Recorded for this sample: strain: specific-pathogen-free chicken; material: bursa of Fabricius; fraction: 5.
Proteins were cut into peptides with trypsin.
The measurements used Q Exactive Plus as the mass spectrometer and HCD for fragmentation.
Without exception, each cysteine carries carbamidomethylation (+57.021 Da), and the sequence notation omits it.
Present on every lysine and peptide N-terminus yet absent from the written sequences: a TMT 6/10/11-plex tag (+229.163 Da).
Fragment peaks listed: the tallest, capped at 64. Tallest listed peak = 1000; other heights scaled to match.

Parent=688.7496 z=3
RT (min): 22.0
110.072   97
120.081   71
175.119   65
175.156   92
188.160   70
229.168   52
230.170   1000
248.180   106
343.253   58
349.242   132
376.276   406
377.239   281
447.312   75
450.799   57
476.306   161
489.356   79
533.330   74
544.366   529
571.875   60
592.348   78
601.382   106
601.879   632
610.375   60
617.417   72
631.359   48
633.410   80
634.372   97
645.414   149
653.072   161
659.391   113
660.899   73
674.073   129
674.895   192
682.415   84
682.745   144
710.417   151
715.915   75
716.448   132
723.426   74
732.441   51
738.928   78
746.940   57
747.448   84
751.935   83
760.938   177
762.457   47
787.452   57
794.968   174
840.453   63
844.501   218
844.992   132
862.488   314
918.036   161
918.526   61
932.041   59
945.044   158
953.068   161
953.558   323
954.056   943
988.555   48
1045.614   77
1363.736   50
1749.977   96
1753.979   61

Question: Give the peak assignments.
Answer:
376.276 → y1 +K
447.312 → y2 +A
544.366 → y3 +P
645.414 → y4 +T
716.448 → y5 +A
601.879 → y7++ +KE
659.391 → y8++ +D
794.968 → y11++ +GTI
844.501 → y12++ +V
377.239 → b1 +F
476.306 → b2 +V
533.330 → b3 +G
634.372 → b4 +T
862.488 → b6 +ID
610.375 → b7++ +K
674.895 → b8++ +E
710.417 → b9++ +A
760.938 → b10++ +T
844.992 → b12++ +PA
751.935 → b10-H2O++
349.242 → a1
682.745 → precursor-H2O+++
120.081 → immonium F
230.170 → cleaved tag

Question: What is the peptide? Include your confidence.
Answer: FVGTIDKEATPAK
P(correct): 99%

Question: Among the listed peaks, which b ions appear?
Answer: b1, b2, b3, b4, b6, b7, b8, b9, b10 and b12.

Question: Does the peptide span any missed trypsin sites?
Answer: 1, C-terminal to K7.

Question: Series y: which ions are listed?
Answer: y1, y2, y3, y4, y5, y7, y8, y11 and y12.